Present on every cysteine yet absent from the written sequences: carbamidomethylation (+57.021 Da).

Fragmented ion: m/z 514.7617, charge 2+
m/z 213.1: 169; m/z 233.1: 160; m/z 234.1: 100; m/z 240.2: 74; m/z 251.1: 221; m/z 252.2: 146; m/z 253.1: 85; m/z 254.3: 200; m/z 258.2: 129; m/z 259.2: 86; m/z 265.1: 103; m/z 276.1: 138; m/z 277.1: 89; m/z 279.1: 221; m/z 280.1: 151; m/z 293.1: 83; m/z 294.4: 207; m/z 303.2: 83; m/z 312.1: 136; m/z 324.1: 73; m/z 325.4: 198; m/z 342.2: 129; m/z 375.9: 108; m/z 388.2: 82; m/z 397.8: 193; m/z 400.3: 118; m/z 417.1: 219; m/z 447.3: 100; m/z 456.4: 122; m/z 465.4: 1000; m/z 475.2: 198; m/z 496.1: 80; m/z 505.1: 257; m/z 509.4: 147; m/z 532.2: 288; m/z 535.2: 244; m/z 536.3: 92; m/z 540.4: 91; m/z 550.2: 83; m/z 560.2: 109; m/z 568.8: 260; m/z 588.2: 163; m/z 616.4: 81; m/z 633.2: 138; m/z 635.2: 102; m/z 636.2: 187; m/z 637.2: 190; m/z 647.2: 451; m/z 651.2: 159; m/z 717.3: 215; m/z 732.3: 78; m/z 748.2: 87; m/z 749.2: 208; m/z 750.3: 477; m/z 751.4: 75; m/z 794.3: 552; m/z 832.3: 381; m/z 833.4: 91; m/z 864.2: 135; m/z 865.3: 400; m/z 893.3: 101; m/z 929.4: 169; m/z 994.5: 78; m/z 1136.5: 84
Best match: VPDELYHR - 99%
PTMs: none
Monoisotopic mass: 1027.5087 Da
Precursor mass error: +0.1 ppm
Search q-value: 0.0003
Taxon: Bacillus subtilis
Peak identities: y2 or b3 = 312.1, y7^2+ = 465.4, y3 = 475.2, y4 = 588.2, y5 or b6 = 717.3, y6 = 832.3, y6 iso1 = 833.4, y7 = 929.4

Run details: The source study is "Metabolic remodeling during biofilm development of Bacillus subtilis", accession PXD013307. Derived from Bacillus subtilis subsp. subtilis NCIB 3610 = ATCC 6051 = DSM 10. Conditions of this sample: strain: NCIB 3610; material: pellicle biofilm cells; time: 28 h. The peptides come from proteins digested with trypsin. Fragmentation | HCD. MS2 resolution: low (0.5 m/z tolerance).